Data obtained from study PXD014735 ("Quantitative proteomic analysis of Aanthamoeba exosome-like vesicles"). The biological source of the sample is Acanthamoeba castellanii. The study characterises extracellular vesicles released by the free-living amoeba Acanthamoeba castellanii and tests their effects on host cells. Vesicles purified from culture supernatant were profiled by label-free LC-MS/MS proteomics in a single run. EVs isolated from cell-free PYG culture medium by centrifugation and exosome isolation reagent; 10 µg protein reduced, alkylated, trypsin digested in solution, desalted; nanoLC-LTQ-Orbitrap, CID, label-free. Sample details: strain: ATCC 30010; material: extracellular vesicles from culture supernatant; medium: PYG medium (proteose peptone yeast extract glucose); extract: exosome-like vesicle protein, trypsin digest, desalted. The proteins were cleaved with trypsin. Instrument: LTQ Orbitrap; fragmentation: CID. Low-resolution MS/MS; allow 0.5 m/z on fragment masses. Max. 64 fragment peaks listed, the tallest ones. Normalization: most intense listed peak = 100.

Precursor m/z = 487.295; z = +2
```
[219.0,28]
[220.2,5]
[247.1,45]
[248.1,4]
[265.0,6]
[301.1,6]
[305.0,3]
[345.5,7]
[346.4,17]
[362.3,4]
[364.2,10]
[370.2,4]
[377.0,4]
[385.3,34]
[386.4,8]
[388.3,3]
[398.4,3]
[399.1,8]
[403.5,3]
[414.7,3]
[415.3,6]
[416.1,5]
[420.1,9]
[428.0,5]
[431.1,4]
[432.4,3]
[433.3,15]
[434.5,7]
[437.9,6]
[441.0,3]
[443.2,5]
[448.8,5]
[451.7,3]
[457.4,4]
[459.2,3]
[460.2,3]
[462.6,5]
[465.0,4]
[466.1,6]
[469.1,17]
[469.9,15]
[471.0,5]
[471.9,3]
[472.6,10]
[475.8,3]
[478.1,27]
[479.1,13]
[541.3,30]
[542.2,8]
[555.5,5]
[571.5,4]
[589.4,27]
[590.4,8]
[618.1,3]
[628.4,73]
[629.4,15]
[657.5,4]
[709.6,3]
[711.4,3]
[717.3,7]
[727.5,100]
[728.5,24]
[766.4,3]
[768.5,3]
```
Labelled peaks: 385.3 y3 +PIR, 541.3 y5 +GV, 628.4 y6 +S, 727.5 y7 +V, 364.2 y7^2+, 247.1 b2 +VF, 346.4 b3 +V, 433.3 b4 +S, 589.4 b6 +GV, 415.3 b4-18, 219.0 a2, 478.1 precursor-18^2+, 386.4 y3 13C, 542.2 y5 13C, 590.4 b6 13C, 629.4 y6 13C, 728.5 y7 13C
Call: VFVSGVPIR (very strong, 99%)
Intensity explained: 66%; Backbone bonds with an ion: 4 of 8; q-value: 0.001; From protein: Inosineuridine preferring nucleoside hydrolase family protein (ACA1_101060, L8GG65); Protein positions: 212-220; Taxon: Acanthamoeba castellanii; Order not shown by the fragments: V1-F2, G5-V6, P7-R9